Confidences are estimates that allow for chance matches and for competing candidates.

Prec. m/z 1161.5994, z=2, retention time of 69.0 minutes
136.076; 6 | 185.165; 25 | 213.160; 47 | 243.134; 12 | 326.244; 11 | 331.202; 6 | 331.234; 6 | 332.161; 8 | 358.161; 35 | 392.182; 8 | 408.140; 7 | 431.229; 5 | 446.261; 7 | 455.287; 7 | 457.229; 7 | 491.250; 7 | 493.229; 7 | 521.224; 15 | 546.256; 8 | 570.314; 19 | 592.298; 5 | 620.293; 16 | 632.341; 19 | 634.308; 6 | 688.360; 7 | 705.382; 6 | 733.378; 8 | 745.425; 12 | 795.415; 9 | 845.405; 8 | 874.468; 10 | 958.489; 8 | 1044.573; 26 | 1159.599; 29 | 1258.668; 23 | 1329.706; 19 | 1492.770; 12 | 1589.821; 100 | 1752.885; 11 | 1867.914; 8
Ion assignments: 331.234: y3 +AIK | 446.261: y4 +D | 632.341: y5 +W | 745.425: y6 +I | 874.468: y7 +E | 1044.573: y9 +GL | 1159.599: y10 +D | 1258.668: y11 +V | 1329.706: y12 +A | 1492.770: y13 +Y | 1589.821: y14 +P | 795.415: y14^2 | 1752.885: y15 +Y | 1867.914: y16 +D | 213.160: b2 +LV | 326.244: b3 +I | 455.287: b4 +E | 570.314: b5 +D | 733.378: b6 +Y | 185.165: a2 | 705.382: a6 | 243.134: internal IE | 332.161: internal PYA | 358.161: internal IED | 408.140: internal EDY | 431.229: internal PYAV | 457.229: internal VIED | 521.224: internal IEDY | 546.256: internal PYAVD | 136.076: immonium Y
Assignment: LVIEDYPYAVDGLEIWDAIK
How sure: 99%
Competing matches: none
Molecular formula: C110H164N22O33
Theoretical neutral mass: 2321.1831 Da
Precursor error: +0.5 ppm
Bonds covered: 15 of 19
Order taken from the database: L1-V2, G12-L13, A18-K20

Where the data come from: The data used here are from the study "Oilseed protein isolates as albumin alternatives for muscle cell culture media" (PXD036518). Sample conditions: organism: Glycine max; material: soybean protein isolate; extract: alkaline extraction, acid precipitation, soluble at pH 7.2, ultrafiltration 3 kDa. Cleavage enzyme: trypsin. The fragmentation method was HCD, and the measurements were made on Orbitrap Exploris 480.